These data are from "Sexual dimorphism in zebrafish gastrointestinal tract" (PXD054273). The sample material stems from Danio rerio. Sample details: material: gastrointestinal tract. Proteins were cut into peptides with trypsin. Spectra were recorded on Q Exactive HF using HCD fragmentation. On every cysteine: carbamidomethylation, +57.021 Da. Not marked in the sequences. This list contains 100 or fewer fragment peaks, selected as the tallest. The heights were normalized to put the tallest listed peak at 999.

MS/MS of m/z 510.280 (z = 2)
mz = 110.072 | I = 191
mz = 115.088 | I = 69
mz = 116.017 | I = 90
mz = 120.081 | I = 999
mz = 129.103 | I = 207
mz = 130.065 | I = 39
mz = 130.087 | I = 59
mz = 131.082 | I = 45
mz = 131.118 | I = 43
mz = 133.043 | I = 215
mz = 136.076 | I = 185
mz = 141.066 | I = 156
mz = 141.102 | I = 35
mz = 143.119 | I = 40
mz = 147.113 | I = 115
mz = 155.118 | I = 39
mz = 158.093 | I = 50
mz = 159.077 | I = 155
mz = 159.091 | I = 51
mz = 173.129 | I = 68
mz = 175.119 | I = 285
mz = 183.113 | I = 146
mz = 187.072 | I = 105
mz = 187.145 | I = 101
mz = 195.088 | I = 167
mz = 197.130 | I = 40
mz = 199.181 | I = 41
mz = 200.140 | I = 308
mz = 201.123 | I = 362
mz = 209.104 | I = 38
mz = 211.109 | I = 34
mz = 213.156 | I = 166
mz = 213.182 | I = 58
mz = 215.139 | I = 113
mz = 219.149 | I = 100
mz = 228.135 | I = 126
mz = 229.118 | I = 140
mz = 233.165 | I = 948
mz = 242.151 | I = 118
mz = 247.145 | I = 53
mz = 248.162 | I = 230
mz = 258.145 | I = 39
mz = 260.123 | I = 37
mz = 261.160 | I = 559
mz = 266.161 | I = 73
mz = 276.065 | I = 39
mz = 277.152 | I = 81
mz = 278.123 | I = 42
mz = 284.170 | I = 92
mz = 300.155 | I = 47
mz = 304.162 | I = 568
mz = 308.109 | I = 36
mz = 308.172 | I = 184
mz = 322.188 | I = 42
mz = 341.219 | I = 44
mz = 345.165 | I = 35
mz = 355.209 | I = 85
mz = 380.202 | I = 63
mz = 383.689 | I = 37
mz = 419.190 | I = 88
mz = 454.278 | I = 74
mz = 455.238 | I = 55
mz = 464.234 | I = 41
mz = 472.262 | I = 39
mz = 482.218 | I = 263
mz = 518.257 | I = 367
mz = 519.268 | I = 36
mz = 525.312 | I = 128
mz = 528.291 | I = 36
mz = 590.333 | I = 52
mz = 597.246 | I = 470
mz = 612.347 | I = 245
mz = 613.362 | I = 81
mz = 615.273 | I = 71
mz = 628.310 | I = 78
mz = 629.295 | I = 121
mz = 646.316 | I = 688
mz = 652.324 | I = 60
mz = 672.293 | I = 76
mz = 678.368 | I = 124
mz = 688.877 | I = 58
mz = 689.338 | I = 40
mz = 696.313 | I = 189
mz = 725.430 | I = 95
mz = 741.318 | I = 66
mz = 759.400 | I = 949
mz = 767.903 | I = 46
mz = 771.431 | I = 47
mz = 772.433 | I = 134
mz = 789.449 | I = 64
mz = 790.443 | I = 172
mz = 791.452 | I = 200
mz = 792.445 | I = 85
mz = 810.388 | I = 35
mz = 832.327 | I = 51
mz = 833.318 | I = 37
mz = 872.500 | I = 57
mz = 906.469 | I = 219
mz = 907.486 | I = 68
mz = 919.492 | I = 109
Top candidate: LFIQVDER, near certain, 99%
Modified residues: none; Chemical formula: C46H74N12O14; Monoisotopic mass: 1018.5447 Da; Intensity explained: 45%; Bonds covered: 7 of 7; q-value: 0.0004; Precursor neutral mass: 1018.545 Da
Marked peaks:
- immonium F, 120.081
- y1-NH3, 158.093
- y1, 175.119
- int QV-CO, 200.140
- int QV, 228.135
- a2, 233.165
- int IQ, 242.151
- b2, 261.160
- y2, 304.162
- int IQV, 341.219
- y6++, 380.202
- y3, 419.190
- y4, 518.257
- y5-H2O, 628.310
- y5-NH3, 629.295
- y5, 646.316
- y6, 759.400
- y7, 906.469
Probably co-isolated: GHIFCGCVDCFR/3 at m/z 509.88, with b2 195.088, b3 308.172, y2 322.188, b4 455.238, y3 482.218, y4 597.246, b5 615.273, b6 672.293, y5 696.313, b7 832.327